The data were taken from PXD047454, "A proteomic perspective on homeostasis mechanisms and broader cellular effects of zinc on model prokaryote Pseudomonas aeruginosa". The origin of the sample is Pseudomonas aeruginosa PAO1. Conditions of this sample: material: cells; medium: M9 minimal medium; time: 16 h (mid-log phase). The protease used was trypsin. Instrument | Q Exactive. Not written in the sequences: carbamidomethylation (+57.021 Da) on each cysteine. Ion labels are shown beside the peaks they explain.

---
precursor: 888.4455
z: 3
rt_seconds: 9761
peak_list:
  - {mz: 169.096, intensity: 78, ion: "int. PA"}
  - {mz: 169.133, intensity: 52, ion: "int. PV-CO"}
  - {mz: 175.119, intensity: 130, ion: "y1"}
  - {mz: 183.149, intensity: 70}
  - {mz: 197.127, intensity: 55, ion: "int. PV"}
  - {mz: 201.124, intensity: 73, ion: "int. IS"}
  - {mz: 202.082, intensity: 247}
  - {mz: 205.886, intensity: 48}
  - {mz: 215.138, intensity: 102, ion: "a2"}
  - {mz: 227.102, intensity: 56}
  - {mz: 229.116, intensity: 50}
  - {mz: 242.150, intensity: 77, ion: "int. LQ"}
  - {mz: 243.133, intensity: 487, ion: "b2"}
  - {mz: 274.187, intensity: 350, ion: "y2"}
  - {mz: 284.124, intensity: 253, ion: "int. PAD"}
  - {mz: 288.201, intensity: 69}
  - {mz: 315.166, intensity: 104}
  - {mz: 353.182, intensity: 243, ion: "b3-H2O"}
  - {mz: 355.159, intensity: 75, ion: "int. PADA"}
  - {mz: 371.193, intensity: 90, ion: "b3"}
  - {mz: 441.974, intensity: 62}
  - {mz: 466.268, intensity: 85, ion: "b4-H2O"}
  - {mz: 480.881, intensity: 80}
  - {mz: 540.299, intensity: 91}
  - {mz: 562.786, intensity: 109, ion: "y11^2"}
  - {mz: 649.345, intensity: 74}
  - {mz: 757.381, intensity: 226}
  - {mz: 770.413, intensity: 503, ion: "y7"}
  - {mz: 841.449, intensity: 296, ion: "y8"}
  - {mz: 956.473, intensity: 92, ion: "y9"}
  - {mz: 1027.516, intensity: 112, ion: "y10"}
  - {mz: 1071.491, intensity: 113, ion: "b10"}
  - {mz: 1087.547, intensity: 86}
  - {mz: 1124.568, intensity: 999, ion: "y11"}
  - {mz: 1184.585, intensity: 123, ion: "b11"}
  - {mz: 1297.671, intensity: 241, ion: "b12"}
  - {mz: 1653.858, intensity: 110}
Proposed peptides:
1. ELQISEENAGLLELPADAPVGQDVR	90%
Modified residues: none
Chemical formula: C114H187N31O42
Calculated mass: 2662.3450 Da
Precursor mass error: -11.4 ppm
Cleavages seen: 12 of 24
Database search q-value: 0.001
Species: Pseudomonas aeruginosa
Residues the ladder does not order: E1-L2, I4-G10, E13-L14, P19-D23